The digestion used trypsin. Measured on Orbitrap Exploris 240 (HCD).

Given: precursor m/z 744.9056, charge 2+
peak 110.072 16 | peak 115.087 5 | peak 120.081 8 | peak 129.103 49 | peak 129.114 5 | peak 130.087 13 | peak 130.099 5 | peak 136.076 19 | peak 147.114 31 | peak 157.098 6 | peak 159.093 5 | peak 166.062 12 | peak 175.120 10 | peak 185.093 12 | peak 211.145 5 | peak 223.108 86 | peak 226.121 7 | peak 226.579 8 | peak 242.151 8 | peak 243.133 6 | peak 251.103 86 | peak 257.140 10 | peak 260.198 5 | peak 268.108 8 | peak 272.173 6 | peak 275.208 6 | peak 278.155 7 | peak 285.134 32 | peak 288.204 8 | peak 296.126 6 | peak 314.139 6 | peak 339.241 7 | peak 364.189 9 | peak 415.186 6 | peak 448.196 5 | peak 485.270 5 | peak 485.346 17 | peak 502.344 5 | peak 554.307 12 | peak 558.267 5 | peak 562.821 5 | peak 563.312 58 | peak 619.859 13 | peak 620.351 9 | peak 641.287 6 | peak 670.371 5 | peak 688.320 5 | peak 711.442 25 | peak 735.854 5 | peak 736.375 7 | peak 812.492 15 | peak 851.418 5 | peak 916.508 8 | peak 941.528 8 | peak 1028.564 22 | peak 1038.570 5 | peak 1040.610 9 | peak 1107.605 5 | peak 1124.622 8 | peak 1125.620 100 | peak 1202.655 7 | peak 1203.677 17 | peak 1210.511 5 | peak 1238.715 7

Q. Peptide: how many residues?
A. Length: 13 residues.

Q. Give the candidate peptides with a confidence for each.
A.
1) SYLPSETPEPLKK [0.99]

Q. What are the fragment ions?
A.
129.103  y(1)-H2O
130.087  y(1)-NH3
136.076  immonium Y
147.114  y(1)
157.098  internal PS-CO
185.093  internal PS
211.145  internal LP
223.108  a(2)
251.103  b(2)
275.208  y(2)
339.241  internal PLK
364.189  b(3)
415.186  internal PSET
485.346  y(4)
554.307  y(10)-H2O²⁺
563.312  y(10)²⁺
619.859  y(11)²⁺
711.442  y(6)
812.492  y(7)
941.528  y(8)
1028.564  y(9)
1107.605  y(10)-H2O
1125.620  y(10)
1238.715  y(11)